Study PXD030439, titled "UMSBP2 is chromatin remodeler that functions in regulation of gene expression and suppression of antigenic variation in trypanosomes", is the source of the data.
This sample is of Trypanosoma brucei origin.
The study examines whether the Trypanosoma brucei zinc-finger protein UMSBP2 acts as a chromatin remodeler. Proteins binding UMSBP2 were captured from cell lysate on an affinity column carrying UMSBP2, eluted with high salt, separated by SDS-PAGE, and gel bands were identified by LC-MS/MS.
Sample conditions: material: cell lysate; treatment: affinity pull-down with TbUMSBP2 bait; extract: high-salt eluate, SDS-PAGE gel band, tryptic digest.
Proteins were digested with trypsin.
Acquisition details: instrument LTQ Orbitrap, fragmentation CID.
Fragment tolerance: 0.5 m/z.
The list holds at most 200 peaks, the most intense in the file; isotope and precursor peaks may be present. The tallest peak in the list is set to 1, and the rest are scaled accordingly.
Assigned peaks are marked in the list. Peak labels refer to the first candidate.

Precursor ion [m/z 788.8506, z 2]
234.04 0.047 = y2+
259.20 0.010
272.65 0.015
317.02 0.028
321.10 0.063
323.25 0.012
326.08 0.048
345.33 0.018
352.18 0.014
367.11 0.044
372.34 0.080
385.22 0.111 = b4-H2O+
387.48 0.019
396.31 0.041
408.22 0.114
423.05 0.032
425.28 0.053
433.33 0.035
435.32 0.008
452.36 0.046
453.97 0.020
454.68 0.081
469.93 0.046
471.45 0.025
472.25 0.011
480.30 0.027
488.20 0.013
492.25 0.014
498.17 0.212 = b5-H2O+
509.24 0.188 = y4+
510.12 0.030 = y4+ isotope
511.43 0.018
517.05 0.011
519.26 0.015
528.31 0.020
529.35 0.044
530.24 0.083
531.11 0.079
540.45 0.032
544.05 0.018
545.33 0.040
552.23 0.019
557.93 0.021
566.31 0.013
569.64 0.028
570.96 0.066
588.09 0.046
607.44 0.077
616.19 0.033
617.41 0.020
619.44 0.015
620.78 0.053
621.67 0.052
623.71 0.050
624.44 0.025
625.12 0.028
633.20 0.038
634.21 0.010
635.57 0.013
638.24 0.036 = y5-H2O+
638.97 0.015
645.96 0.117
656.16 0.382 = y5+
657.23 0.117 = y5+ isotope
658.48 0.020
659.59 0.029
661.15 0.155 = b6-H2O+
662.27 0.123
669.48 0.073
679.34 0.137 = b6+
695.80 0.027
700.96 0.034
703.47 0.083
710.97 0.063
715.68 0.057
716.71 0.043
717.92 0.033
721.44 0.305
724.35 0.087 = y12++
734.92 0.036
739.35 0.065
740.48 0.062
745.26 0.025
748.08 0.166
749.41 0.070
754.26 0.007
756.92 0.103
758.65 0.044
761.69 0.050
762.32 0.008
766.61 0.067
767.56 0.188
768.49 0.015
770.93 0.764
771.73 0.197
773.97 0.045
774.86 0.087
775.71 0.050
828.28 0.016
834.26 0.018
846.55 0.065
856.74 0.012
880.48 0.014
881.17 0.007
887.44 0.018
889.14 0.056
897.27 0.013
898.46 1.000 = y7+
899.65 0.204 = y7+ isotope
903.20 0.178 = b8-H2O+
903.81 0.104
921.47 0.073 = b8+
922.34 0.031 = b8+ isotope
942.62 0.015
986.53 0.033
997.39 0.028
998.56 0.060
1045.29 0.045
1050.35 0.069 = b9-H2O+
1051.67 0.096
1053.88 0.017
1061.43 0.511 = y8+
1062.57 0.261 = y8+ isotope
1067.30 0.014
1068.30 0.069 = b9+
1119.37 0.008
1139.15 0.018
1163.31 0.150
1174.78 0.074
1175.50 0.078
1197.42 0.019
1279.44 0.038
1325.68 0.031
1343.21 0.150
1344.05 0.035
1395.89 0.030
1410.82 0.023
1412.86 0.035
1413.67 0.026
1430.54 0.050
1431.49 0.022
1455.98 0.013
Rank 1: EGTDLYLEM(+15.99)M(+15.99)QSK, probability 99%
Modified residues: oxidation on M9 and oxidation on M10
Error: +4.4 ppm
Share of listed intensity explained: 38%
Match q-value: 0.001
Protein: ATP synthase subunit beta, mitochondrial (Tb427.03.1380, Q9GPE9)
Protein's organism: Trypanosoma brucei
Precursor neutral mass: 1575.687 Da